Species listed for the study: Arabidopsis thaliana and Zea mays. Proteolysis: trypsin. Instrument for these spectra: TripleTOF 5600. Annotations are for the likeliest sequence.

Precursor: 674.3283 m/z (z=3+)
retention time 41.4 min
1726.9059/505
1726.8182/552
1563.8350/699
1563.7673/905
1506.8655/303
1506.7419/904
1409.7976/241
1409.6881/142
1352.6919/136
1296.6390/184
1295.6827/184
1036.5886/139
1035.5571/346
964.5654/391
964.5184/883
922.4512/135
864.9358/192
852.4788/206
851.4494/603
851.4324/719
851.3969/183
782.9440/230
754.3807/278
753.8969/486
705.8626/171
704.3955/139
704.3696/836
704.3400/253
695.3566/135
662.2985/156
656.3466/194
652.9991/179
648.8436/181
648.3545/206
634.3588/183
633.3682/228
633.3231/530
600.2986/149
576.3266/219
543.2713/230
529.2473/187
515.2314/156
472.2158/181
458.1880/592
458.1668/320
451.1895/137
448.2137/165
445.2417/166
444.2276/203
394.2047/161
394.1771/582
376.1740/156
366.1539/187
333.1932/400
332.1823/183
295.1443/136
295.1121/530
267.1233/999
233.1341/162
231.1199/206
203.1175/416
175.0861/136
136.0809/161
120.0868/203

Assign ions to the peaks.
333.1932,y3
448.2137,y4
576.3266,y5
633.3231,y6
704.3696,y7
851.4324,y8
964.5184,y9
1035.5571,y10
1295.6827,y12
648.3545,y12^2
1352.6919,y13
1409.6881,y14
1506.7419,y15
753.8969,y15^2
1563.7673,y16
1726.8182,y17
295.1121,b2
458.1668,b3
394.1771,b3-CH4SO
451.1895,b4-CH4SO
662.2985,b7-CH4SO
267.1233,a2
652.9991,precursor-CH4SO^3
445.2417,internal PYAL
472.2158,internal PGGPY

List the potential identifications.
M(ox)FYGPGGPYALFAGKDASR
Estimated confidence: 99%